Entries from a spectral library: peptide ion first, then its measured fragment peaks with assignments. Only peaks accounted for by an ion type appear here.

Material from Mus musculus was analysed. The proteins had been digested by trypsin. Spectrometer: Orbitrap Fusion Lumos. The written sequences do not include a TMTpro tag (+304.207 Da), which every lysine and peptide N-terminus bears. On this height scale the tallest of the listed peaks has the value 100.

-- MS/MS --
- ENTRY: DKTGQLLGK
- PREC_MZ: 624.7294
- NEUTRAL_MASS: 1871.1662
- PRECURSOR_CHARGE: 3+
n;Peak m/z;Relative;label
1;305.214;57;intact tag
2;420.241;38;b1+
3;451.320;100;y1+
4;508.341;84;y2+
5;621.425;53;y3+
6;734.509;22;y4+
7;919.589;15;y6+
8;1010.614;9;b4+
9;1110.677;15;a5+
10;1138.672;57;b5+
11;1223.758;13;a6+
12;1251.752;9;b6+
13;1364.839;19;b7+
14;1452.938;10;y8+
Confidence in the match: confident, 99%